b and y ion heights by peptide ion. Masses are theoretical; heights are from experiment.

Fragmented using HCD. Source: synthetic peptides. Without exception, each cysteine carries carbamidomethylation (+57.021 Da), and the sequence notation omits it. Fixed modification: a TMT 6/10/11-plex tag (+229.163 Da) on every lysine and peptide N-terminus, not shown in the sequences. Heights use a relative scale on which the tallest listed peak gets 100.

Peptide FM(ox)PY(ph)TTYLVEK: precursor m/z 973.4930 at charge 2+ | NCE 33
1) 376.276(74) [y1]
2) 377.239(95) [b1]
3) 505.318(49) [y2]
4) 524.274(100) [b2]
5) 604.387(33) [y3]
6) 711.860(2) [y9^2]
7) 717.471(19) [y4]
8) 880.534(13) [y5]
9) 981.582(12) [y6]
10) 1066.452(2) [b6]
11) 1082.630(6) [y7]
12) 1229.515(2) [b7]
13) 1422.712(44) [y9]
14) 1441.668(4) [b9]
15) 1569.747(3) [y10]

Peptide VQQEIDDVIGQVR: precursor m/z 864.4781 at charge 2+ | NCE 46
1) 175.119(100) [y1]
2) 274.187(14) [y2]
3) 329.239(73) [b1]
4) 402.246(7) [y3]
5) 457.297(49) [b2]
6) 459.267(18) [y4]
7) 572.352(11) [y5]
8) 585.356(32) [b3]
9) 671.420(56) [y6]
10) 714.398(45) [b4]
11) 786.447(31) [y7]
12) 827.482(6) [b5]
13) 901.474(5) [y8]
14) 942.509(11) [b6]
15) 1014.558(5) [y9]
16) 1057.536(42) [b7]
17) 1143.600(1) [y10]
18) 1156.605(3) [b8]

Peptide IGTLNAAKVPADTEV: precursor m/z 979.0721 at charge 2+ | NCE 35
1) 343.254(23) [b1]
2) 400.276(10) [b2]
3) 501.323(15) [b3]
4) 614.407(100) [b4]
5) 631.293(16) [y6]
6) 663.929(74) [b9^2]
7) 712.456(2) [b10^2]
8) 728.450(15) [b5]
9) 730.362(3) [y7]
10) 747.974(12) [b11^2]
11) 799.488(15) [b6]
12) 805.488(64) [b12^2]
13) 856.011(7) [b13^2]
14) 870.525(12) [b7]
15) 920.533(14) [b14^2]
16) 1087.620(4) [y8]
17) 1158.657(4) [y9]
18) 1227.782(12) [b8]
19) 1229.694(3) [y10]
20) 1326.851(8) [b9]
21) 1343.737(3) [y11]
22) 1456.821(2) [y12]
23) 1614.890(4) [y14]